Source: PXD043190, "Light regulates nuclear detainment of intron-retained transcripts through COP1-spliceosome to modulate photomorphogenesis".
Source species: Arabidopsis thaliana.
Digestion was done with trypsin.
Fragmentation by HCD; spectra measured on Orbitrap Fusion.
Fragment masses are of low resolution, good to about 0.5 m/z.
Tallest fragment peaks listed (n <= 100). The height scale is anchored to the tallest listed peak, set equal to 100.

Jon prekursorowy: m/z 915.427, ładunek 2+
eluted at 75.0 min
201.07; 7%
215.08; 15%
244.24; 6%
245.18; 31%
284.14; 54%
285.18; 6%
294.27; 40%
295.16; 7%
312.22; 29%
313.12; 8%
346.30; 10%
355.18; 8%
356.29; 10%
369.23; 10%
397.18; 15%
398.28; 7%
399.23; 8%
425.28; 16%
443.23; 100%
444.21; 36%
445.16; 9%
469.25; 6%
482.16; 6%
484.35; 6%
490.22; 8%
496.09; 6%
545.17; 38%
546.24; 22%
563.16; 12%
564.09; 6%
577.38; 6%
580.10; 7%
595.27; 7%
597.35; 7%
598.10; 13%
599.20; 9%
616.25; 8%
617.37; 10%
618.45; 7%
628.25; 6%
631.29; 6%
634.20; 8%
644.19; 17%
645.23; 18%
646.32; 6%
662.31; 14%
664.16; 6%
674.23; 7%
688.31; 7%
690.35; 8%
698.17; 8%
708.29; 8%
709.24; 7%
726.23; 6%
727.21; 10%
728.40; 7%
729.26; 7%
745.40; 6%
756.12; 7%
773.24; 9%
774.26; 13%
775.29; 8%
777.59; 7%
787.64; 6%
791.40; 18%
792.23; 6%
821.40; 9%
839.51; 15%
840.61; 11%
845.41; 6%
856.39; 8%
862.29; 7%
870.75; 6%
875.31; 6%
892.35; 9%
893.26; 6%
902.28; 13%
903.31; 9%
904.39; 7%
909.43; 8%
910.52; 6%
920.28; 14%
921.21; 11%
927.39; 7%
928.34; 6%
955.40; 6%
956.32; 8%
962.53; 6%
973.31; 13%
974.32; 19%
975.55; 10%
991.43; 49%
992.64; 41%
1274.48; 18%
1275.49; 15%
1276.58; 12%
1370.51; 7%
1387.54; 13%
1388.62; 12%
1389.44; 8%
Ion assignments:
y4	443.23
b3-H2O	284.14
b9	991.43
b5-H2O	545.17
y4 13C	444.21
y2	245.18
b9-NH3	974.32
b6-NH3	645.23
b7	791.40
b12	1274.48
b6-H2O	644.19
y4-H2O	425.28
b12 13C	1275.49
y8	839.51
b8	920.28
b6	662.31
b13	1387.54
b9-H2O	973.31
b8-H2O	902.28
b7-NH3	774.26
b5	563.16
b13 13C	1388.62
y3	346.30
a8	892.35
b7-H2O	773.24
a6	634.20
b7-NH3 13C	775.29
b4-NH3	399.23
b13-NH3	1370.51
b6-NH3 13C	646.32
b7 13C	792.23
b5 13C	564.09
Call: EGDNM[+15.9949]VEEAPADIPTLL - 0.99
Calculated mass: 1828.8401 Da
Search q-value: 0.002
Cleavage: one end was not made by the enzyme
Residues whose order the peaks leave open: E1-M5, P10-D12